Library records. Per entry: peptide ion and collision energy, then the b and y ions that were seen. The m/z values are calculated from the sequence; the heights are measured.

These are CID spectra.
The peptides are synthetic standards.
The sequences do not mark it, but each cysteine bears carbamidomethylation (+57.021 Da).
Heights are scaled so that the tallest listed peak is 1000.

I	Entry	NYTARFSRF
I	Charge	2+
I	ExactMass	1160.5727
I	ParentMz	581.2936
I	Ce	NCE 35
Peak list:
(166.086 9) = y1;(278.114 226) = b2;(303.653 17) = b5^2;
(322.187 106) = y2;(356.698 13) = y5^2;(377.188 13) = b6^2;
(379.161 69) = b3;(392.217 135) = y6^2;(409.219 140) = y3;
(442.741 115) = y7^2;(450.198 679) = b4;(498.754 1000) = b8^2;
(524.272 99) = y8^2;(556.288 437) = y4;(606.299 119) = b5;
(712.389 31) = y5;(753.368 73) = b6;(783.426 32) = y6;
(840.400 152) = b7;(884.474 26) = y7;(996.501 27) = b8

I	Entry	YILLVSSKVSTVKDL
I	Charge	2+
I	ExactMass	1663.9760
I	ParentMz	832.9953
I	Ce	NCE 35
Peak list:
(247.129 4) = y2;(277.155 203) = b2;(375.224 227) = y3;
(381.224 3) = y7^2;(390.239 329) = b3;(445.271 20) = y8^2;
(452.779 5) = b8^2;(474.292 68) = y4;(488.787 13) = y9^2;
(502.313 15) = b9^2;(503.323 177) = b4;(532.303 27) = y10^2;
(575.340 85) = y5;(581.838 61) = y11^2;(596.353 15) = b11^2;
(602.391 186) = b5;(638.380 197) = y12^2;(662.372 226) = y6;
(689.423 191) = b6;(694.922 508) = y13^2;(709.935 12) = b13^2;
(751.464 54) = y14^2;(761.440 166) = y7;(767.448 739) = b14^2;
(776.455 196) = b7;(889.535 106) = y8;(904.550 61) = b8;
(976.567 238) = y9;(1003.619 275) = b9;(1063.599 1000) = y10;
(1090.651 111) = b10;(1162.668 622) = y11;(1191.698 85) = b11;
(1275.752 210) = y12;(1290.767 364) = b12;(1388.836 146) = y13;
(1418.862 12) = b13;(1501.920 1) = y14;(1533.889 1) = b14

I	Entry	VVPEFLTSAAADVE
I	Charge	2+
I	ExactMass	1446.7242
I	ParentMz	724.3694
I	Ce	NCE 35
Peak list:
(247.129 157) = y2;(296.197 35) = b3;(362.156 260) = y3;
(425.239 107) = b4;(433.193 317) = y4;(504.230 368) = y5;
(572.308 244) = b5;(575.267 252) = y6;(662.299 544) = y7;
(685.392 1000) = b6;(763.347 643) = y8;(786.440 577) = b7;
(873.472 235) = b8;(876.431 336) = y9;(944.509 531) = b9;
(1015.546 688) = b10;(1023.499 437) = y10;(1086.583 758) = b11;
(1152.542 182) = y11;(1201.610 737) = b12;(1249.595 105) = y12;
(1300.678 467) = b13

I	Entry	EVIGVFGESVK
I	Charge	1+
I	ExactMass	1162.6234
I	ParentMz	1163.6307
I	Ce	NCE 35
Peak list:
(333.213 42) = y3;(342.202 9) = b3;(399.224 29) = b4;
(462.256 91) = y4;(498.292 129) = b5;(519.277 416) = y5;
(645.361 89) = b6;(666.346 1000) = y6;(702.382 100) = b7;
(765.414 147) = y7;(822.436 935) = y8;(831.425 299) = b8;
(918.457 204) = b9;(935.520 646) = y9;(1017.525 124) = b10;
(1034.588 246) = y10

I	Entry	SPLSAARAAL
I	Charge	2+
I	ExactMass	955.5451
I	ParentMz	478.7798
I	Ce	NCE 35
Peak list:
(185.092 112) = b2;(203.139 54) = y2;(251.161 1) = y5^2;
(274.176 24) = y3;(286.679 6) = y6^2;(298.176 250) = b3;
(330.195 4) = y7^2;(342.195 54) = b7^2;(377.714 332) = b8^2;
(385.208 200) = b4;(386.737 189) = y8^2;(413.233 1000) = b9^2;
(430.277 133) = y4;(435.264 283) = y9^2;(456.245 208) = b5;
(501.314 495) = y5;(527.282 51) = b6;(572.352 512) = y6;
(659.383 900) = y7;(683.383 96) = b7;(754.421 163) = b8;
(772.468 270) = y8;(825.458 244) = b9;(869.520 5) = y9

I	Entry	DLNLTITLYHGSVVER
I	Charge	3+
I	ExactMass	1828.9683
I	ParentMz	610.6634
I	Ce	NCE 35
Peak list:
(175.119 3) = y1;(202.119 11) = y3^2;(229.118 88) = b2;
(295.169 2) = y5^2;(304.162 7) = y2;(343.161 102) = b3;
(392.209 23) = y7^2;(403.230 10) = y3;(456.245 140) = b4;
(473.741 62) = y8^2;(502.298 22) = y4;(530.283 189) = y9^2;
(557.293 87) = b5;(580.807 299) = y10^2;(589.330 136) = y5;
(621.330 11) = b11^2;(637.349 389) = y11^2;(646.352 47) = y6;
(664.846 19) = b12^2;(670.377 32) = b6;(687.872 898) = y12^2;
(714.380 17) = b13^2;(744.414 369) = y13^2;(771.425 39) = b7;
(783.411 17) = y7;(801.436 1000) = y14^2;(857.978 4) = y15^2;
(884.509 19) = b8;(946.474 5) = y8;(1047.572 7) = b9;
(1059.558 3) = y9;(1160.606 1) = y10;(1273.690 1) = y11

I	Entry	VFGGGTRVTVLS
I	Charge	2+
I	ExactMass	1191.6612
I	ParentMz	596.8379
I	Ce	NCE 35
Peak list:
(219.134 243) = y2;(247.144 94) = b2;(304.166 20) = b3;
(318.202 39) = y3;(338.182 1) = b7^2;(361.187 11) = b4;
(387.716 5) = b8^2;(388.237 4) = y7^2;(418.208 9) = b5;
(419.250 34) = y4;(438.240 63) = b9^2;(445.259 18) = y9^2;
(473.769 130) = y10^2;(487.775 355) = b10^2;(518.318 30) = y5;
(519.256 16) = b6;(544.317 1000) = b11^2;(547.304 85) = y11^2;
(674.420 38) = y6;(675.357 79) = b7;(774.426 120) = b8;
(775.467 76) = y7;(832.489 29) = y8;(875.473 201) = b9;
(889.510 42) = y9;(946.532 395) = y10;(974.542 640) = b10;
(1087.626 25) = b11;(1093.600 7) = y11

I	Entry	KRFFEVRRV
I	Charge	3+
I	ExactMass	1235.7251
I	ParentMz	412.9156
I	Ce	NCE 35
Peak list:
(118.086 1) = y1;(215.648 14) = y3^2;(274.187 68) = y2;
(285.203 29) = b2;(290.174 4) = b4^2;(329.703 4) = y5^2;
(354.695 46) = b5^2;(403.238 5) = y6^2;(404.229 9) = b6^2;
(430.288 17) = y3;(432.272 9) = b3;(476.772 201) = y7^2;
(482.280 87) = b7^2;(529.357 6) = y4;(554.822 16) = y8^2;
(579.340 46) = b4;(658.399 3) = y5;(708.383 1000) = b5;
(805.468 1) = y6;(807.451 6) = b6;(952.536 1) = y7;
(963.552 3) = b7

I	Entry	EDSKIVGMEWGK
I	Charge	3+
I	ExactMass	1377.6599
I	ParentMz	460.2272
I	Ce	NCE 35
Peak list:
(147.113 7) = y1;(204.134 19) = y2;(230.606 3) = b4^2;
(245.077 5) = b2;(260.132 19) = y4^2;(287.148 2) = b5^2;
(325.652 89) = y5^2;(332.109 5) = b3;(336.682 12) = b6^2;
(354.163 395) = y6^2;(365.193 6) = b7^2;(390.214 93) = y3;
(403.697 150) = y7^2;(460.204 1) = b4;(460.239 1) = y8^2;
(495.234 123) = b9^2;(519.256 246) = y4;(524.286 25) = y9^2;
(567.802 40) = y10^2;(573.288 6) = b5;(588.274 1) = b10^2;
(616.784 12) = b11^2;(625.316 13) = y11^2;(650.297 112) = y5;
(672.356 12) = b6;(707.318 1000) = y6;(729.378 3) = b7;
(806.387 28) = y7;(860.418 1) = b8;(989.461 1) = b9;
(1134.598 1) = y10